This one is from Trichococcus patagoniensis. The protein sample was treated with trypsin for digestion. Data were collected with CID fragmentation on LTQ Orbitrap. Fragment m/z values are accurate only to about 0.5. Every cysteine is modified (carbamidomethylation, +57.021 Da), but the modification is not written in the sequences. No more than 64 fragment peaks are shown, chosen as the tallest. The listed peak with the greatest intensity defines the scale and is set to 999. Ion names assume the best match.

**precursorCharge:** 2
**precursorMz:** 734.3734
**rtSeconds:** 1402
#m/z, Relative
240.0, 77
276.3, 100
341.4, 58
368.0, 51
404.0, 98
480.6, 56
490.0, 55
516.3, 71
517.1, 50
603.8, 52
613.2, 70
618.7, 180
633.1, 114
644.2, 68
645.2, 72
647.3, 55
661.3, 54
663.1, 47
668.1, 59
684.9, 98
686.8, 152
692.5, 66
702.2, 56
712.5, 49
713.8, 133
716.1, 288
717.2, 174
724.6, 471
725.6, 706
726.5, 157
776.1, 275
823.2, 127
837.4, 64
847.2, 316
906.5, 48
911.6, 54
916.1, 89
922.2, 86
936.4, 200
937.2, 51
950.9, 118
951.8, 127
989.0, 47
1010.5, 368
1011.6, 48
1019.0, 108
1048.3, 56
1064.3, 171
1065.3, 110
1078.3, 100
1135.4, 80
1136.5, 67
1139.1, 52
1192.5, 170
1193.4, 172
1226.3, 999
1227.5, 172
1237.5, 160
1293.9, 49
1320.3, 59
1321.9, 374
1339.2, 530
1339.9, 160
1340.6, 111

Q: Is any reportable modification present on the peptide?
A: No, none to report.

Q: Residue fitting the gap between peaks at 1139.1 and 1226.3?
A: Spacing 87.2 -> serine (S), residue mass 87.0.

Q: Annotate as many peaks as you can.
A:
m/z 1226.3: y10
m/z 725.6: parent-H2O²⁺
m/z 1339.2: y11
m/z 1010.5: y8
m/z 847.2: y7
m/z 776.1: y6
m/z 1227.5: y10+i
m/z 1064.3: b9
m/z 1192.5: b10
m/z 823.2: b7
m/z 1065.3: b9+i
m/z 404.0: y3
m/z 645.2: y5
m/z 1139.1: y9
m/z 1011.6: y8+i

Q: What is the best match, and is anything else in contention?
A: KLSEYAMQLQEK [probable]

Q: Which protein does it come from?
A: Small ribosomal subunit protein uS4 (rpsD, A0A2T5IR70), residues 43 to 54.

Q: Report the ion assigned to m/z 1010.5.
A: The peak at m/z 1010.5 is the ion y8, which here means the last 8 residues (YAMQLQEK), charge 1+.

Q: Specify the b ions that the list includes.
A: b7, b9 and b10.